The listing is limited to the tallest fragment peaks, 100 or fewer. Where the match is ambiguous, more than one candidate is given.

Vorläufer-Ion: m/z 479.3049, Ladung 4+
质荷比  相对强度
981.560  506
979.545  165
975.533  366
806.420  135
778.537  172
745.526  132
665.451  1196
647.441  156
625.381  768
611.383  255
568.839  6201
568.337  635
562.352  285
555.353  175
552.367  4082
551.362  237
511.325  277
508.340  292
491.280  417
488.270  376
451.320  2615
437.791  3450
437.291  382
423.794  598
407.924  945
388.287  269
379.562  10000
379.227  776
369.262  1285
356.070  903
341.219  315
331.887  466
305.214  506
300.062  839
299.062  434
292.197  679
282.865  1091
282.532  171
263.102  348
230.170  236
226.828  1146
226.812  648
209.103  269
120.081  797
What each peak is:
y1	451.32
y2	552.37
y3	665.45
y4	778.54
b1²⁺	369.26
b2²⁺	437.79
b2³⁺	292.20
b3²⁺	511.33
b3³⁺	341.22
b4²⁺	568.84
b4³⁺	379.56
b5²⁺	625.38
y3-H2O	647.44
int(FD)	263.10
immonium F	120.08
whole tag	305.21
Suggested sequence: (tmtpro)-K(tmtpro)HFDILTK(tmtpro) (possible, 50%); alternatively (tmtpro)-K(tmtpro)HFDLLTK(tmtpro) (possible, 50%)
The sequence fits with Ile and with Leu.
Neutral mass: 1913.190 Da

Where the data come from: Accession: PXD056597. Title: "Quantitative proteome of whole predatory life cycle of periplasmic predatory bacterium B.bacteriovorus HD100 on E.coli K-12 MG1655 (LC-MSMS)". The sample comes from Bdellovibrio bacteriovorus HD100. Sample conditions: strain: HD100 and K-12 MG1655; material: cell pellet; genotype: wild type; medium: Ca/HEPES buffer. Protease used: trypsin. Spectrometer: Orbitrap Fusion Lumos.